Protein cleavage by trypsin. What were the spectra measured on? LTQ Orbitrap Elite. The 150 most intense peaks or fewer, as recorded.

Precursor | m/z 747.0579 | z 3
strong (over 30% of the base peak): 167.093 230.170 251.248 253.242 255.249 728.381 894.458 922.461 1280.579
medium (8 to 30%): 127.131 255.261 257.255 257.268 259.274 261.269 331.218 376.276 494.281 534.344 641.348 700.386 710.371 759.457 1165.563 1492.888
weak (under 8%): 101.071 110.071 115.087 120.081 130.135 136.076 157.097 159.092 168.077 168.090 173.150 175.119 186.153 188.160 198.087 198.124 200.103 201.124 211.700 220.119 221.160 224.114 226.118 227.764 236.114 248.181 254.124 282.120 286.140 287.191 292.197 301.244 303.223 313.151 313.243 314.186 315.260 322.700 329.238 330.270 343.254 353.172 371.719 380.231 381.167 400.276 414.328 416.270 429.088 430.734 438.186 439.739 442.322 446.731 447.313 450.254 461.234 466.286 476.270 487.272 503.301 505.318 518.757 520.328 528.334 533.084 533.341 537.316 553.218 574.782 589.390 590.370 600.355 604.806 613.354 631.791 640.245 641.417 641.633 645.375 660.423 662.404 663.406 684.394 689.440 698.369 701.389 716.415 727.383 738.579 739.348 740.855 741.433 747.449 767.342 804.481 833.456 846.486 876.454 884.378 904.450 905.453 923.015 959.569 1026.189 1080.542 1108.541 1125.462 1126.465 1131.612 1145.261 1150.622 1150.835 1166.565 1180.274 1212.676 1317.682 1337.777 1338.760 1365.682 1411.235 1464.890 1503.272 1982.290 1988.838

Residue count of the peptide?
Number of residues: 15.

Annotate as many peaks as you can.
376.276,y1
447.313,y2
534.344,y3
662.404,y4
759.457,y5
380.231,y5 2+
846.486,y6
959.569,y7
1131.612,y9
331.218,b1
494.281,b2
641.348,b3
728.381,b4
922.461,b5
1108.541,b6
1165.563,b7
1280.579,b8
740.855,b10 2+
645.375,y4-NH3
322.700,y4-H2O 2+
371.719,y5-NH3 2+
476.270,b2-H2O
710.371,b4-H2O
904.450,b5-H2O
631.791,b8-H2O 2+
303.223,a1
466.286,a2
613.354,a3
700.386,a4
1080.542,a6
286.140,internal GDL
313.151,internal SPQ
438.186,internal H(cam)WG
553.218,internal H(cam)WGD
101.071,immonium Q
110.071,immonium H
120.081,immonium F
136.076,immonium Y
159.092,immonium W
230.170,whole tag
127.131,reporter ion
130.135,reporter ion
663.406,y4 M+1
701.389,a4 M+1
905.453,b5-H2O M+1
1166.565,b7 M+1

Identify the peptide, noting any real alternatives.
(tmt)-TYFSH(cam)WGDLSPQSAK(tmt)
Confidence: 0.90
Other possibilities: none found